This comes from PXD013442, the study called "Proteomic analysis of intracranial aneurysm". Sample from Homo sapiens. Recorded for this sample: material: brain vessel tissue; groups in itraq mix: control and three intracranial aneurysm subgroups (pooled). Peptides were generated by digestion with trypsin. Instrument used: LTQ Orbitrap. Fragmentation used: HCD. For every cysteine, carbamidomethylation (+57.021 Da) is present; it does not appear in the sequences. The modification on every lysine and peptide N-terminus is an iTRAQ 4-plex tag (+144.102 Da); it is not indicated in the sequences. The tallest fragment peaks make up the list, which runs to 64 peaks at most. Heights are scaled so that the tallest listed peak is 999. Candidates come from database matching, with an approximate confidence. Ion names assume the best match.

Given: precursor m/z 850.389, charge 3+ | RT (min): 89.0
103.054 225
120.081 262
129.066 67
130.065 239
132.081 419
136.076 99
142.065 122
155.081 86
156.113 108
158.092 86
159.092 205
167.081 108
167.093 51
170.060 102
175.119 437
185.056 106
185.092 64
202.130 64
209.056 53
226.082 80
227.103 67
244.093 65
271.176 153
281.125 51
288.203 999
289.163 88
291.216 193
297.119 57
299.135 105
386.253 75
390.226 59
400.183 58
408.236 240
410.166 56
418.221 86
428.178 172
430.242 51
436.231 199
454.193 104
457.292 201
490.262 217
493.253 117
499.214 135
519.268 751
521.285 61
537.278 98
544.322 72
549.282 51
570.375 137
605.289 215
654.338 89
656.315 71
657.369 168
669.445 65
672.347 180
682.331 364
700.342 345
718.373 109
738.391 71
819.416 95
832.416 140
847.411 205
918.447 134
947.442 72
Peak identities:
288.203,y2
519.268,b4-H2O
175.119,y1
682.331,b5-H2O
700.342,b5
120.081,imm. F
408.236,a3
490.262,y4
605.289,y5
159.092,imm. W
847.411,b6
436.231,b3
672.347,a5
428.178,int PSNE
271.176,y2-NH3
832.416,y7
499.214,int PSNEA
918.447,b7
718.373,y6
167.081,int PS-H2O
299.135,int PSN
136.076,imm. Y
537.278,b4
819.416,a6
289.163,b2
418.221,b3-H2O
158.092,y1-NH3
226.082,int NE-H2O
947.442,y8
244.093,int NE
185.092,int PS
202.130,b1
281.125,int PSN-H2O
Potential peptides:
  GSFTYFAPSNEAWDNLDSDIR - 99%
Modifications: only the fixed ones | Formula: C111[13C]3H161N28[15N]O38 | Calculated monoisotopic mass: 2548.1628 Da | From protein: Periostin (POSTN, Q15063) | Location: 130-150 | Order not shown by the fragments: P8-W13, S18-D19